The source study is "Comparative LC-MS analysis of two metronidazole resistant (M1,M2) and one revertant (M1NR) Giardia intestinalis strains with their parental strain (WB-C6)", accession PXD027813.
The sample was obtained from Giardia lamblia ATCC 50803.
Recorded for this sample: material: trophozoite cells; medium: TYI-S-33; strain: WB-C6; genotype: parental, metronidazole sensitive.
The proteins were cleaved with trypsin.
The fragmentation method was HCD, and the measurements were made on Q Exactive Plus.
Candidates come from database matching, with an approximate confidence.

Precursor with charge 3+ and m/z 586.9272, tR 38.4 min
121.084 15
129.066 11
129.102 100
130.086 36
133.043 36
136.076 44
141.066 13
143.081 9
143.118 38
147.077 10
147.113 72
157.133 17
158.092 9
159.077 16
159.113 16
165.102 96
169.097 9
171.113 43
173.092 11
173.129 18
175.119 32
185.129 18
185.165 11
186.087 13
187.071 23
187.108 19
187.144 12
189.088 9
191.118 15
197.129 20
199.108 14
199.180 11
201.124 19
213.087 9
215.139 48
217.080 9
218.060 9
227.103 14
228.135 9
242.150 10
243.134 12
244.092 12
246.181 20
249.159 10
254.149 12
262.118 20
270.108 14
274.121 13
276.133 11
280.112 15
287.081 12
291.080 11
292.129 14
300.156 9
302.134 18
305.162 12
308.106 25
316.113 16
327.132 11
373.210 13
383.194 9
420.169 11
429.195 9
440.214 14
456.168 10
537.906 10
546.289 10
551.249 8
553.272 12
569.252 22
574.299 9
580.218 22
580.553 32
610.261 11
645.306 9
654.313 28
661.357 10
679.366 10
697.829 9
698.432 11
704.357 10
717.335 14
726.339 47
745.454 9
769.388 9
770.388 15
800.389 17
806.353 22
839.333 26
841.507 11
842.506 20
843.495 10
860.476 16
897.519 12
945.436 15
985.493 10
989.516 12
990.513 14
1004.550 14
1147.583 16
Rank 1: FC(cam)GSC(cam)GTEDEKELVK [0.99]
PTMs: carbamidomethylation on C2 and carbamidomethylation on C5
Elemental formula: C72H115N19O28S2
Monoisotopic mass: 1757.7600 Da
Error: -0.2 ppm
Backbone bonds with an ion: 10 of 14
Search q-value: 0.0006
Source protein: Methionyl-tRNA synthetase (GL50803_004606, A8BAA4)
Position in protein: 142-156
Observed mass: 1757.760 Da
Cleavage: one end was not made by the enzyme
Stretches of unproven order: G6-T7, E10-L13
Peak annotations: y1-H2O (129.102), y1-NH3 (130.086), imm C(cam) (133.043), y1 (147.113), y2 (246.181), a2 (280.112), b2 (308.106), y14+++ (537.906), y10++ (574.299), y11-H2O++ (645.306), y11++ (654.313), y12++ (697.829), y13-H2O++ (717.335), y13++ (726.339), y6 (745.454), y14++ (806.353), y7 (860.476), y8 (989.516), y8 M+1 (990.513), y10 (1147.583)